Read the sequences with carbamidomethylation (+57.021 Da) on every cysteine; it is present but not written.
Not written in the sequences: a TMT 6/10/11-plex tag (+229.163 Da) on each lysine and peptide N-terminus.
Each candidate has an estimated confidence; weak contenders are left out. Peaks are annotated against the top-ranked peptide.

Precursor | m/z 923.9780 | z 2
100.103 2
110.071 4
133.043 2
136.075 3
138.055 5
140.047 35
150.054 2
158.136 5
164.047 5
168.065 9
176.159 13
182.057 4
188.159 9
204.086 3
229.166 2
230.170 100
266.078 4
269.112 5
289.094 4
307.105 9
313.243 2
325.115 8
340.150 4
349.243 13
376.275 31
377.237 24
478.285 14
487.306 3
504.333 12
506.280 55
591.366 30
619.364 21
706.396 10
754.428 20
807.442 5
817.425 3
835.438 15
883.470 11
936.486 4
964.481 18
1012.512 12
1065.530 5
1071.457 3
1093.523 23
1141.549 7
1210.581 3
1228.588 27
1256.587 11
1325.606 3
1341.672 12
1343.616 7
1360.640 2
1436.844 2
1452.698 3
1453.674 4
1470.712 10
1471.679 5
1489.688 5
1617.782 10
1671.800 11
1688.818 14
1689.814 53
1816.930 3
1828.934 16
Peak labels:
y1 376.275
y2 504.333
y3 591.366
y4 754.428
y5 883.470
y6 1012.512
y7 1141.549
y8 1228.588
y9 1341.672
y10 1470.712
b1 377.237
b2 506.280
b3 619.364
b4 706.396
b5 835.438
b6 964.481
b7 1093.523
b8 1256.587
b9 1343.616
b10 1471.679
y2-NH3 487.306
y8-H2O 1210.581
y10-H2O 1452.698
b5-H2O 817.425
b9-H2O 1325.606
b10-H2O 1453.674
a1 349.243
a2 478.285
a5 807.442
a6 936.486
a7 1065.530
Y immonium 136.075
tag ion 230.170
First choice: FEISEEEYSQK
Match confidence: 0.99
Monoisotopic mass: 1845.9402 Da
Error: +0.7 ppm
Bond coverage: 10 of 10
Organism: Nematostella vectensis

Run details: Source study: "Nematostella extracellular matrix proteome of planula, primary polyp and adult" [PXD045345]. The origin of the sample is Nematostella vectensis. Recorded for this sample: material: decellularized mesoglea (extracellular matrix). Digest: trypsin. Instrument used: Q Exactive.